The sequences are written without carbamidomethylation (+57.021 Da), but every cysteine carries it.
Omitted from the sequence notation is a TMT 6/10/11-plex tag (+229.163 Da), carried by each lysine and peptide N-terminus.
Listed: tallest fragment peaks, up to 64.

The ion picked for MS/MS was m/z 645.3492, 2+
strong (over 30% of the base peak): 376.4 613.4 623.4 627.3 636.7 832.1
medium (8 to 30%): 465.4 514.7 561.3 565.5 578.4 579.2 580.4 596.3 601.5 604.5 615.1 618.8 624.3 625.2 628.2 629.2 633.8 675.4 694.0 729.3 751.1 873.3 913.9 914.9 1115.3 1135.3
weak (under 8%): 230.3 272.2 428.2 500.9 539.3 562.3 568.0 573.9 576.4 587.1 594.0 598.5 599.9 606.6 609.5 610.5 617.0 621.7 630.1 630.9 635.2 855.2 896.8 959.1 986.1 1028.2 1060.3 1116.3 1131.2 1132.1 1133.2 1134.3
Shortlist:
1. TTENPTLER (0.98)
Chemical formula: C51[13C]4H93N14[15N]O20
Calculated monoisotopic mass: 1288.6826 Da
Error: +1.0 ppm
Explained intensity: 21%
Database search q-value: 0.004
Measured neutral mass: 1288.684 Da
Stretches of unproven order: T1-E3, P5-T6, L7-E8
Peak labels: 561.3 = b3 | 562.3 = b3 M+1 | 615.1 = y5 | 636.7 = p-H2O++ | 675.4 = b4 | 729.3 = y6 | 873.3 = b6 | 1115.3 = b8 | 1116.3 = b8 M+1

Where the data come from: The sample comes from Homo sapiens. Sample details: run type: fraction series; material: hiPSC-derived pancreatic endocrine cells and adult pancreatic islets (mixed in TMT pool); extract: basic pH reversed-phase peptide fraction. Proteins were cut into peptides with trypsin. Mass spectrometer Orbitrap Fusion, fragmentation CID. Expect fragment mass errors of up to 0.5 m/z.